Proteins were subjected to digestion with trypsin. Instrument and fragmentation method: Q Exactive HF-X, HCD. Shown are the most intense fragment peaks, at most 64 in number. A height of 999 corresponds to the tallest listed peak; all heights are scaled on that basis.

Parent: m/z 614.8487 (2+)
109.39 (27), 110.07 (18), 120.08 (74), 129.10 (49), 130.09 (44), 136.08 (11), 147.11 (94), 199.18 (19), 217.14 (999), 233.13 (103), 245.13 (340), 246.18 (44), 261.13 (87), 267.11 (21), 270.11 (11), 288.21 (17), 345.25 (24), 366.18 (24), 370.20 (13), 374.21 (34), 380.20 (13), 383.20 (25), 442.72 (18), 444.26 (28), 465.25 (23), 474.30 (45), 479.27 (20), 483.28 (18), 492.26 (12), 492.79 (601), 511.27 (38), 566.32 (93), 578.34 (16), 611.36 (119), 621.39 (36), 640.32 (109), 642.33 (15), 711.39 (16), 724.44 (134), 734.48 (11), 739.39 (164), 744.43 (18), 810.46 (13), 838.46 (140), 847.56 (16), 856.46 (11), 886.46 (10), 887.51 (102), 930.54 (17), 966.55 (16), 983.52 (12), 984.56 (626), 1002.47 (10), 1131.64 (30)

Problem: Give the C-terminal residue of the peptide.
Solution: Lysine (K)

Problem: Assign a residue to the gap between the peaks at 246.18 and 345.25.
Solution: Spacing 99.07 -> valine (V), residue mass 99.07.

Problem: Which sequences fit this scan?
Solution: PFPYLHEVVK
Est. probability: 99%
Could also be: none

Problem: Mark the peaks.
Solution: 110.07 Imm-H; 120.08 Imm-F; 129.10 y1-H2O; 130.09 y1-NH3; 136.08 Imm-Y; 147.11 y1; 217.14 a2; 233.13 PY-CO internal; 245.13 b2; 246.18 y2; 261.13 PY internal; 267.11 HE internal; 345.25 y3; 366.18 HEV internal; 374.21 PYL internal; 380.20 LHE internal; 442.72 b7²⁺; 444.26 y7²⁺; 465.25 HEVV internal; 474.30 y4; 479.27 LHEV internal; 492.26 b8²⁺; 492.79 y8²⁺; 511.27 PYLH internal; 566.32 y9²⁺; 611.36 y5; 640.32 PYLHE internal; 724.44 y6; 739.39 PYLHEV internal; 887.51 y7; 966.55 y8-H2O; 984.56 y8; 1131.64 y9

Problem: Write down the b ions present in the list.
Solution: b2, b7 and b8.

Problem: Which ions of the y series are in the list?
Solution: y1, y2, y3, y4, y5, y6, y7, y8 and y9.

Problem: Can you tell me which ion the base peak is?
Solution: Ion a2 is the peak at m/z 217.14: the first 2 residues (PF), charge 1+, minus CO.

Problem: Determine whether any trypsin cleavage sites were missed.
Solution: Missed cleavages: none.